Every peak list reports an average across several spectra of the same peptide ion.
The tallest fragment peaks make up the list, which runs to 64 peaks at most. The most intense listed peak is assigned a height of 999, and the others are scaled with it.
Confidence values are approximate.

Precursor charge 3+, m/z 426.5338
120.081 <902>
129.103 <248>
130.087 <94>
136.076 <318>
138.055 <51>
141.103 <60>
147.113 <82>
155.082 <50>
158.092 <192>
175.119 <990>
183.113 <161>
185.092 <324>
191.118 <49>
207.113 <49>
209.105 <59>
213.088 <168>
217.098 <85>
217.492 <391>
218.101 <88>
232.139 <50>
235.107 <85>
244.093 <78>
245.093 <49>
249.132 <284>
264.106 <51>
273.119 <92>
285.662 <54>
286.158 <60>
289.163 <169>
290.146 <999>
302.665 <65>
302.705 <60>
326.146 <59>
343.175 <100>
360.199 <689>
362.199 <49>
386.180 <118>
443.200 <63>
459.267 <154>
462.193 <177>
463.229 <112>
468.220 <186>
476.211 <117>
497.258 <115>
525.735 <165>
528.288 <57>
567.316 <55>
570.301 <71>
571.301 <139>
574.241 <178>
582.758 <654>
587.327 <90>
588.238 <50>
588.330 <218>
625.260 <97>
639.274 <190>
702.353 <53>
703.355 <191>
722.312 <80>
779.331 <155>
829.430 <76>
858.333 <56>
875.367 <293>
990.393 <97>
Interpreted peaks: {"y2": 290.146, "y1": 175.119, "y10²⁺": 582.758, "imm(Y)": 136.076, "y1-NH3": 158.092, "y8²⁺": 468.220, "y10-NH3²⁺": 574.241, "y4": 462.193, "y9²⁺": 525.735, "y7": 779.331, "internal NDR": 386.180, "y5": 625.260, "y2-NH3": 273.119, "y6": 722.312, "internal NDRG": 443.200}
Putative peptide: INDRGPYGN[Deamidated]DR
P(correct): 99%
Chemical formula: C52H80N18O20
Calculated mass: 1276.5796 Da
Explained intensity: 39%
Bonds covered: 9 of 10
Protein: Endolytic peptidoglycan transglycosylase RlpA (rlpA, P10100)
Residues: 134-144
Protein's organism: Escherichia coli

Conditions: organism=Escherichia coli. These are HCD spectra.